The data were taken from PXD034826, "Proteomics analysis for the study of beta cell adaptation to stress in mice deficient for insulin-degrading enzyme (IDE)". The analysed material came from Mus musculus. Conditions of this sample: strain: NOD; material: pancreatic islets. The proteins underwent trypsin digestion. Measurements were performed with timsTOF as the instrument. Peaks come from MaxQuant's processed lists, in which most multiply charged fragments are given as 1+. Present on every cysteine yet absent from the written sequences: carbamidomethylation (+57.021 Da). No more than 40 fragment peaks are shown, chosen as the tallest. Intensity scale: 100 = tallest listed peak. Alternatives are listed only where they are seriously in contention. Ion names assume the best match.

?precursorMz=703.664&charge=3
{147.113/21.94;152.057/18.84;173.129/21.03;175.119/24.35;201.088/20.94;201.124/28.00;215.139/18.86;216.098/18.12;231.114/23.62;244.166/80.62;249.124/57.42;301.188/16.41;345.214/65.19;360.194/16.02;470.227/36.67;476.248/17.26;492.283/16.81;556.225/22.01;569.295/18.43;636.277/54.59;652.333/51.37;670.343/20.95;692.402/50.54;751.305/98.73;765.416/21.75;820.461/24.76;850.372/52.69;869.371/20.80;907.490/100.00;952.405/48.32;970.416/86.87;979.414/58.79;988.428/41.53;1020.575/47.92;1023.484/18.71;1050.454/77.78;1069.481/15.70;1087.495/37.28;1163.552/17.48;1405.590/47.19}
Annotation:
* 175.119 = y1 +R
* 476.248 = y4 +TAE
* 636.277 = y5 +C
* 751.305 = y6 +D
* 850.372 = y7 +V
* 979.414 = y8 +E
* 1050.454 = y9 +A
* 1163.552 = y10 +I
* 249.124 = a2
* 470.227 = int. PGLSD
* 569.295 = int. PGLSDV
What it could be:
1. EFPGLSDVTIAEVDCTAER: highly likely, 90%
Modifications: only the fixed ones
Chemical formula: C89H141N23O34S
Monoisotopic mass: 2107.9732 Da
Bond coverage: 8 of 18
Source protein: Thioredoxin domain-containing protein 5 (Txndc5, Q91W90)
Protein's organism: Mus musculus
Observed mass: 2107.970 Da